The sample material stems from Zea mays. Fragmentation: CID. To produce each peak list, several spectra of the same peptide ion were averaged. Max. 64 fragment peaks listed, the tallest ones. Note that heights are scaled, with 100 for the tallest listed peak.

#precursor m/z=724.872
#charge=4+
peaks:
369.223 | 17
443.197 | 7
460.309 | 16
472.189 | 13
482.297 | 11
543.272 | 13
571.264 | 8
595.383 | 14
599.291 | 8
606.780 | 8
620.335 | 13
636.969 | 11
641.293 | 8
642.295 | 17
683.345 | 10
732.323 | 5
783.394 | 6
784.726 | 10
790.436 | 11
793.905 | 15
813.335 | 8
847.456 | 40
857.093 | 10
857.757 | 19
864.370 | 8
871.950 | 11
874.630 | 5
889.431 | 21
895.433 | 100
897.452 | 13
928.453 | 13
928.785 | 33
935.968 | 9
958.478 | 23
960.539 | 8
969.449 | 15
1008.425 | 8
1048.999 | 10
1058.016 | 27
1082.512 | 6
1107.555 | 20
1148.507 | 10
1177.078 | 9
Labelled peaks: [(460.309, "y4"), (620.335, "y5"), (790.436, "y7"), (847.456, "y8"), (960.539, "y9"), (793.905, "y14(2+)"), (871.950, "y16(2+)"), (1058.016, "y20(2+)"), (1107.555, "y21(2+)"), (857.093, "y24(3+)"), (928.453, "y26(3+)"), (683.345, "b6"), (895.433, "b17(2+)"), (1082.512, "b21(2+)"), (1048.999, "y20-18(2+)"), (928.785, "y26(3+) iso1")]
Proposed peptides:
- LVDFAHVAEGDGVIDHNFLGGLC[Carbamidomethyl]SLIK, 99%
PTMs: carbamidomethylation on C23; Matched intensity: 53%